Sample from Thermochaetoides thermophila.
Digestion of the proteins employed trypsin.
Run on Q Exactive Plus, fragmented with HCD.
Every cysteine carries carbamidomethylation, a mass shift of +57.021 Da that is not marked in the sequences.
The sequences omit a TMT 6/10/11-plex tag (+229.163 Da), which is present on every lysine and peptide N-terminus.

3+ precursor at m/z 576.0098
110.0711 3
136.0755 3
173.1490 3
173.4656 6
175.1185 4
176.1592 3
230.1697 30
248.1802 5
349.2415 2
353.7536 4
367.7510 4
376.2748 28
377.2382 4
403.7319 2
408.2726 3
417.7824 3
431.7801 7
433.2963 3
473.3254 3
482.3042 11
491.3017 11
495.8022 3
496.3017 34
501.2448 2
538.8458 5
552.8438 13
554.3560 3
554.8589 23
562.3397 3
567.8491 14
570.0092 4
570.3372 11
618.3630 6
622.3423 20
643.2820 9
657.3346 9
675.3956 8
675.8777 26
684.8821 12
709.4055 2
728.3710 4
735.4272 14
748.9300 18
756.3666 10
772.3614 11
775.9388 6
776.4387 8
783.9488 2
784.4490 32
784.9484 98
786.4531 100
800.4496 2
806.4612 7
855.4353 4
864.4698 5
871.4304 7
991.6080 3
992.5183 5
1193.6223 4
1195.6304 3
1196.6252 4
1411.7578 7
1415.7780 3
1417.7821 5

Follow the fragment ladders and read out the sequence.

The precursor appears at m/z 576.0098 with charge 3+; its neutral mass is 1725.008 Da.

y series, read from the C-terminus, starting from water plus a proton (19.018):
y1 376.2748: +357.2570 = K(+229.16)
y2 491.3017: +115.0269 = D
y3 622.3423: +131.0406 = M
y4 735.4272: +113.0849 = L/I
y5 864.4698: +129.0426 = E
y6 992.5183: +128.0485 = Q
Mass difference, last y ion to MH+: 733.50 = perhaps F + K(+229.16), after taking off the terminal +229.16 (order unknown)

So far the sequence reads [733.50 Da]QELMDK, with masses in place of the unread parts. Read L as L or I.

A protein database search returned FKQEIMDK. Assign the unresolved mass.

- (tmt)-FK(tmt): calculated 733.489, observed 733.50
Peptide mass: 1725.010 Da (calculated).

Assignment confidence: 99%
Annotation:
| m/z | ion |
|---|---|
| 230.1697 | cleaved tag |
| 349.2415 | a1 |
| 367.7510 | b2 2+ |
| 376.2748 | y1 |
| 377.2382 | b1 |
| 431.7801 | b3 2+ |
| 491.3017 | y2 |
| 496.3017 | b4 2+ |
| 552.8438 | b5 2+ |
| 570.0092 | prec-H2O 3+ |
| 570.3372 | prec-NH3 3+ |
| 618.3630 | b6 2+ |
| 622.3423 | y3 |
| 675.3956 | y7 2+ |
| 675.8777 | b7 2+ |
| 735.4272 | y4 |
| 864.4698 | y5 |
| 992.5183 | y6 |